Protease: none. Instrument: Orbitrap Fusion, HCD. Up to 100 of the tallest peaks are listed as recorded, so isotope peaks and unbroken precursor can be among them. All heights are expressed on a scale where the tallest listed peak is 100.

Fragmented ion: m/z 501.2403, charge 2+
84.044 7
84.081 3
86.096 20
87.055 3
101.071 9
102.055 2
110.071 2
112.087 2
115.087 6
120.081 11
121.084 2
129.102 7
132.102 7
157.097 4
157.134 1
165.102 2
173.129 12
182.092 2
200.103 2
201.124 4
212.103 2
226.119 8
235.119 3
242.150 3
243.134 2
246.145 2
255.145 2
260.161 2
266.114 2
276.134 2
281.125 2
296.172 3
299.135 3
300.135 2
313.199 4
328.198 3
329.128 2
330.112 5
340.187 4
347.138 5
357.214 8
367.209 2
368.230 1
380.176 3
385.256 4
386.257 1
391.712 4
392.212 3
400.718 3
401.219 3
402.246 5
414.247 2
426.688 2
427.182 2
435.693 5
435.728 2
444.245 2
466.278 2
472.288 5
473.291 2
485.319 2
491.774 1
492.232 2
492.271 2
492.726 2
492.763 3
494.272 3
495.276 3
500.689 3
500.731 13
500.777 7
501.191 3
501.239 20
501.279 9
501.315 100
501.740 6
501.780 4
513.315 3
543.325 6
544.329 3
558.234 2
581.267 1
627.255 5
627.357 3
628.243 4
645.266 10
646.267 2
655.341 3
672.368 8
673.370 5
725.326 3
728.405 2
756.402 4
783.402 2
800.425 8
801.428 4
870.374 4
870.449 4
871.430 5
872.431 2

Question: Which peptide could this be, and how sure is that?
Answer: QAM(ox)PNSPQL (99%)

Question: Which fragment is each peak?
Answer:
132.10 → y1
260.16 → y2
357.21 → y3
444.25 → y4
655.34 → y6
200.10 → b2
347.14 → b3
558.23 → b5
645.27 → b6
870.37 → b8
242.15 → y2-18
243.13 → y2-17
340.19 → y3-17
182.09 → b2-18
329.13 → b3-18
330.11 → b3-17
581.27 → b6-64
627.26 → b6-18
628.24 → b6-17
101.07 → a1
492.23 → parent-18(2+)
492.73 → parent-17(2+)
501.24 → parent(2+)
281.13 → int. PNS-18
299.14 → int. PNS
84.04 → immonium Q-17
86.10 → immonium L/I
87.06 → immonium N
501.74 → parent(2+) 13C
646.27 → b6 13C

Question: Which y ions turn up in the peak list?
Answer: y1, y2, y3, y4 and y6.